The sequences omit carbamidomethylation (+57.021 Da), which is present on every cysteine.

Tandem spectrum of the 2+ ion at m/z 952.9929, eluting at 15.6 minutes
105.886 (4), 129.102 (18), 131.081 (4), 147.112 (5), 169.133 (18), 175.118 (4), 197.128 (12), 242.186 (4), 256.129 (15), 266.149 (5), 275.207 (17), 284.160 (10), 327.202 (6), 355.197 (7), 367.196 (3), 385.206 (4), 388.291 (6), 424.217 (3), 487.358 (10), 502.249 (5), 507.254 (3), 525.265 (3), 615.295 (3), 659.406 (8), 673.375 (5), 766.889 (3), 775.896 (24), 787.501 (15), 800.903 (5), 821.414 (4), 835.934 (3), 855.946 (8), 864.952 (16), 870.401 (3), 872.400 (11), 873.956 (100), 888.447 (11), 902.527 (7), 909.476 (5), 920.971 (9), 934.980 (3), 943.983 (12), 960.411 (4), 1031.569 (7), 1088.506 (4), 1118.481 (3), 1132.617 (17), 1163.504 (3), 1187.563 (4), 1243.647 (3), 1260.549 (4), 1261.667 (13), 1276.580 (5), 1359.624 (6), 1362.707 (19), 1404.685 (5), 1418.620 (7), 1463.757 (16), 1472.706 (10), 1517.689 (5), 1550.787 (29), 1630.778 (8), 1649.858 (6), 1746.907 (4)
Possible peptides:
#1 SAPVSTTETEDKGDVIKK, probability 0.99
Mods: none
Theoretical neutral mass: 1903.9739 Da
Error: -1.4 ppm
Explained intensity: 79%
Bonds covered: 16 of 17
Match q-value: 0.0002
Neutral mass: 1903.971 Da
Residues whose order the peaks leave open: G13-D14
Identified fragments: 147.112 = y1, 275.207 = y2, 388.291 = y3, 487.358 = y4, 659.406 = y6, 787.501 = y7, 902.527 = y8, 1031.569 = y9, 1132.617 = y10, 1261.667 = y11, 1362.707 = y12, 1463.757 = y13, 1550.787 = y14, 775.896 = y14 2+, 1649.858 = y15, 1746.907 = y16, 873.956 = y16 2+, 909.476 = y17 2+, 256.129 = b3, 355.197 = b4, 1118.481 = b11, 1418.620 = b14, 1517.689 = b15, 1630.778 = b16, 129.102 = y1-H2O, 1243.647 = y11-H2O, 766.889 = y14-H2O 2+, 864.952 = y16-H2O 2+, 424.217 = b5-H2O, 525.265 = b6-H2O, 131.081 = a2, 327.202 = a4, 943.983 = p-H2O 2+, 169.133 = int PV-CO, 197.128 = int PV, 242.186 = int IK, 266.149 = int PVS-H2O, 284.160 = int PVS, 385.206 = int PVST, 615.295 = int PVSTTE

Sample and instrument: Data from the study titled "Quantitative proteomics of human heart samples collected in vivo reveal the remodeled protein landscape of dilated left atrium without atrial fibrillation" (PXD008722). Sample organism: Homo sapiens. Experimental condition: material: right atrium biopsy; clinical group: mitral valve regurgitation; fraction: 11. Peptides were produced with trypsin as the protease. Peptides were fragmented with HCD and the spectra were recorded on Q Exactive.